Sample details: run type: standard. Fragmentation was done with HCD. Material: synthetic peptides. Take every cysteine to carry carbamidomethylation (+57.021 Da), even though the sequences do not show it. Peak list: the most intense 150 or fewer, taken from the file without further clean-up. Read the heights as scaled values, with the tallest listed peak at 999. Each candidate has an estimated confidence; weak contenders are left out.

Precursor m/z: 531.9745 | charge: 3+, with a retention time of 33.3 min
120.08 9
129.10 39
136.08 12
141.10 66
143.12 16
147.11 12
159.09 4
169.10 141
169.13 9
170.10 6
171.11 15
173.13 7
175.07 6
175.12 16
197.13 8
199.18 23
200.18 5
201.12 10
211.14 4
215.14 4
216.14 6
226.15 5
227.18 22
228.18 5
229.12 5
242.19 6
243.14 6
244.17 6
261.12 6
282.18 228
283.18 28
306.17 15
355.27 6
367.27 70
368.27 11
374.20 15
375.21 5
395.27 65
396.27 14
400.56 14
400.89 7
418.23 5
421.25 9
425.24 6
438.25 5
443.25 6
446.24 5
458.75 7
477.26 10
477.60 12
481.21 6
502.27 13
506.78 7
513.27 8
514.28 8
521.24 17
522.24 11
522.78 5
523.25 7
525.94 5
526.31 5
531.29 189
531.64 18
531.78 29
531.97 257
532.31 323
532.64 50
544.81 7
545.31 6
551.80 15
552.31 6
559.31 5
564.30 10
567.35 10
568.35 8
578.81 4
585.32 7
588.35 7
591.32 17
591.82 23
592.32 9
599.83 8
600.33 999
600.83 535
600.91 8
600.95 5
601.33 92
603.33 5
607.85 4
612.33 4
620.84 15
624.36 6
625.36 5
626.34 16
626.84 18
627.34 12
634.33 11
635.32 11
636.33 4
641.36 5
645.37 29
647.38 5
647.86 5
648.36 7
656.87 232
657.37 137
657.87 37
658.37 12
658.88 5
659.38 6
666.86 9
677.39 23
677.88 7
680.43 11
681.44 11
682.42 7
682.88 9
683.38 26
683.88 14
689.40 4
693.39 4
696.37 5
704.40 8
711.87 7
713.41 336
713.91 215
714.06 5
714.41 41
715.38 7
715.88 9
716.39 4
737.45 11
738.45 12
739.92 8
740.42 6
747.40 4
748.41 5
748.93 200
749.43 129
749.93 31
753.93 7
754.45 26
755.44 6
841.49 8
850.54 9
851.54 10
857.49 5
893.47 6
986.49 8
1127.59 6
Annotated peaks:
| m/z | ion |
|---|---|
| 175.12 | y1 +R |
| 446.24 | y4 +SPS |
| 458.75 | y9^2 |
| 502.27 | y10^2 +S |
| 551.80 | y11^2 +V |
| 600.33 | y12^2 +P |
| 656.87 | y13^2 +L |
| 438.25 | y13^3 |
| 713.41 | y14^2 +L |
| 748.93 | y15^2 +A |
| 169.10 | b2 +PA |
| 282.18 | b3 +L |
| 395.27 | b4 +L |
| 591.32 | y12-H2O^2 |
| 591.82 | y12-NH3^2 |
| 647.86 | y13-H2O^2 |
| 648.36 | y13-NH3^2 |
| 704.40 | y14-H2O^2 |
| 739.92 | y15-H2O^2 |
| 141.10 | a2 |
| 367.27 | a4 |
| 531.97 | prec^3 |
| 169.13 | PV-CO internal |
| 173.13 | LS-CO internal |
| 197.13 | PV internal |
| 199.18 | LL-CO internal |
| 201.12 | LS internal |
| 211.14 | LP internal |
| 227.18 | LL internal |
| 170.10 | b2 13C |
| 200.18 | LL-CO internal 13C |
| 228.18 | LL internal 13C |
| 283.18 | b3 13C |
| 368.27 | a4 13C |
| 396.27 | b4 13C |
| 532.31 | prec^3 13C |
| 532.64 | prec^3 13C2 |
| 552.31 | y11^2 13C |
| 592.32 | y12-NH3^2 13C |
| 600.83 | y12^2 13C |
| 601.33 | y12^2 13C2 |
| 657.37 | y13^2 13C |
| 657.87 | y13^2 13C2 |
| 658.37 | y13^2 13C3 |
| 713.91 | y14^2 13C |
| 714.41 | y14^2 13C2 |
| 740.42 | y15-H2O^2 13C |
| 749.43 | y15^2 13C |
| 749.93 | y15^2 13C2 |
Rank 1: PALLPVSGGSRLSPSR
Reliability: high
Formula: C69H120N22O21
Explained intensity: 80%
Bonds covered: 9 of 15
Stretches of unproven order: G8-L12, S13-S15